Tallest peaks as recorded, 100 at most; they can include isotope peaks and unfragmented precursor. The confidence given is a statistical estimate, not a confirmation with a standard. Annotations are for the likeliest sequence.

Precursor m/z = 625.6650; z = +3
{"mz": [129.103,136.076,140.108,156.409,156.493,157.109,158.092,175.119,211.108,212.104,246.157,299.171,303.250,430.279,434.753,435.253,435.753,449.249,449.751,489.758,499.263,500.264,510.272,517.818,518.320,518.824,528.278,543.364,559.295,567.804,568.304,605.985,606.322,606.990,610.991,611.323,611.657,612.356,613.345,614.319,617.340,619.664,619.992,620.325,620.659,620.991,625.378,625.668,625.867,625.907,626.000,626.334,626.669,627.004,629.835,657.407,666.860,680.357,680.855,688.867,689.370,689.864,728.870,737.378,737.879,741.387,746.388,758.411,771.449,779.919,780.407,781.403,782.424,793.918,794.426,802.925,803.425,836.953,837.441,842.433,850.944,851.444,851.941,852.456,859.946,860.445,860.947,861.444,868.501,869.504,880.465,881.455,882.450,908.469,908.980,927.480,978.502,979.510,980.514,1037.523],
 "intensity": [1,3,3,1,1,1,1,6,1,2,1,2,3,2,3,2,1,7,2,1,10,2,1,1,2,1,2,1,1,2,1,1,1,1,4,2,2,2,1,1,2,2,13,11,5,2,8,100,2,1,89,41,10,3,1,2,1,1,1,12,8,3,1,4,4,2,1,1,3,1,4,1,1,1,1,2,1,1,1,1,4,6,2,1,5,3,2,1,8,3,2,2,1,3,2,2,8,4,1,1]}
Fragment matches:
- y1, 175.12
- y5, 617.34
- y6, 780.41
- y7, 881.46
- y8, 978.50
- y8^2+, 489.76
- y9^2+, 567.80
- y11^2+, 688.87
- y12^2+, 746.39
- y13^2+, 802.93
- y14^2+, 859.95
- b4, 499.26
- b5, 612.36
- b6, 741.39
- b7^2+, 449.25
- b10^2+, 629.84
- b11^2+, 680.36
- b12^2+, 737.38
- b13^2+, 793.92
- b14^2+, 850.94
- y1-H2O, 157.11
- y1-NH3, 158.09
- y9-NH3^2+, 559.30
- y14-NH3^2+, 851.44
- b7-NH3, 880.47
- b12-NH3^2+, 728.87
- b14-NH3^2+, 842.43
- p-H2O^3+, 619.66
- p-NH3^3+, 619.99
- p^3+, 625.67
- imm Y, 136.08
- b7^2+ isotope, 449.75
- b4 isotope, 500.26
- y9^2+ isotope, 568.30
- p-NH3^3+ isotope, 620.33
- p-NH3^3+ 2nd isotope, 620.66
- p-NH3^3+ 3rd isotope, 620.99
- p^3+ isotope, 626.00
- p^3+ 2nd isotope, 626.33
- p^3+ 3rd isotope, 626.67
- b11^2+ isotope, 680.86
- y11^2+ isotope, 689.37
- b12^2+ isotope, 737.88
- b13^2+ isotope, 794.43
- y13^2+ isotope, 803.43
- y14-NH3^2+ isotope, 851.94
- y14^2+ isotope, 860.45
- y14^2+ 2nd isotope, 860.95
- y14^2+ 3rd isotope, 861.44
- y8 isotope, 979.51
- y8 2nd isotope, 980.51
Peptide candidates:
1) RNLDIERPTYTNLNR: 99%
Mods: none
Formula: C79H131N27O26
Precursor mass error: -1.4 ppm
Bond coverage: 14 of 14
Precursor neutral mass: 1873.973 Da
Residues the ladder does not order: none

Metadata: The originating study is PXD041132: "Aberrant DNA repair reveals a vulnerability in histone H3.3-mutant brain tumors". Species sampled: Homo sapiens. Recorded for this sample: strain: U2OS; material: cells (histone gel bands from total extract). Protease for the digest: trypsin. Mass spectrometer Q Exactive HF, fragmentation HCD.